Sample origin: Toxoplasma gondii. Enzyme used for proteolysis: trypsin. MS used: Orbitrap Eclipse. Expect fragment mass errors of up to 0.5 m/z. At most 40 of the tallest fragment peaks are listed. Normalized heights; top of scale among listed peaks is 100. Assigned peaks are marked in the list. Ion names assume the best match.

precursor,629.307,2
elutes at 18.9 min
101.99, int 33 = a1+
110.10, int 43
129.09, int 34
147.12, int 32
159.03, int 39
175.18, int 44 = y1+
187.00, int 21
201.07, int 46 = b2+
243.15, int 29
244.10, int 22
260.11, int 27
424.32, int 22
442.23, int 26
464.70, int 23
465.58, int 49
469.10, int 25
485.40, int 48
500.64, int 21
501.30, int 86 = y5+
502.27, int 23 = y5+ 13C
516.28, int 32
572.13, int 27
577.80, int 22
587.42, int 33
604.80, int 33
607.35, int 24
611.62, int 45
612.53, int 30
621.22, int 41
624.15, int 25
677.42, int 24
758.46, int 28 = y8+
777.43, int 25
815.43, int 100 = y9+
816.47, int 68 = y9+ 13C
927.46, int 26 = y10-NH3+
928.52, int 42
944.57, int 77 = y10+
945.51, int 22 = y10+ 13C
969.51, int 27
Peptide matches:
1. EALEGEGAPAASR (prob. 0.99)
Mods: none
Molecular formula: C51H84N16O21
Bonds covered: 6 of 12
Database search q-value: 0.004
Observed mass: 1256.599 Da
Order not shown by the fragments: E1-A2, E6-A8, P9-S12